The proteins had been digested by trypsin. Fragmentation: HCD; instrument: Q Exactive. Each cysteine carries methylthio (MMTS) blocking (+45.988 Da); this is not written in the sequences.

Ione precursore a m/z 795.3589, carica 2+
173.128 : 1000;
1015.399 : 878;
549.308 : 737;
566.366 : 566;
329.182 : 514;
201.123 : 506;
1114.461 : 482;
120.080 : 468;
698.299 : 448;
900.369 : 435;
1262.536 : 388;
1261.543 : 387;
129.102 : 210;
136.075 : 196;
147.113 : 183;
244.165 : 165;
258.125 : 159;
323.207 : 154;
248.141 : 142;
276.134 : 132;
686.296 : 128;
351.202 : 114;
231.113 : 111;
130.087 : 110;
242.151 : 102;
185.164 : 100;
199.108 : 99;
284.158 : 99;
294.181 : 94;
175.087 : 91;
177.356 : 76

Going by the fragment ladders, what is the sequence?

The precursor ion at m/z 795.3589 carries charge 2+, so its neutral mass is 1588.703 Da.

y ladder, starting at 19.018 for water plus a proton, read from the C-terminus:
y1 147.113: +128.095 = K
y2 294.181: +147.068 = F
y3 351.202: +57.021 = G
y5 549.308: +198.106 = a gap (could be P + T, in either order)
y6 698.299: +148.991 = C(+45.99)
y 900.369: +202.070 = a gap (could be A + M, or D + S, in either order)
y 1015.399: +115.030 = D
y 1114.461: +99.062 = V
y 1261.543: +147.082 = F
Mass difference, last y ion to MH+: 328.17 = a gap (residues unknown)

b series, read from the N-terminus, beginning at a proton (1.007):
b2 201.123: +200.116 = a gap (could be L/I + S, or T + V, in either order)
b3 329.182: +128.059 = Q

Combined: (200.116 Da)QFVD(202.070 Da)C(198.106 Da)GFK. These steps give only the mass of each gap.

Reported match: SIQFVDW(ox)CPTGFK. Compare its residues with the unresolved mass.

SI weighs 200.116, for the gap of 200.116.
W(ox) weighs 202.074, for the gap of 202.070.
PT weighs 198.100, for the gap of 198.106.
Calculated mass 1588.705 Da; observed 1588.703 Da.

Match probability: 90%
Fragment assignments:
120.080  imm. F
129.102  y1-H2O
130.087  y1-NH3
147.113  y1
173.128  a2
199.108  internal PT
201.123  b2
242.151  internal IQ
248.141  internal QF-CO
276.134  internal QF
294.181  y2
329.182  b3
351.202  y3
549.308  y5
686.296  y11-H2O++
698.299  y6
900.369  y7
1015.399  y8
1114.461  y9
1261.543  y10
1262.536  y10 M+1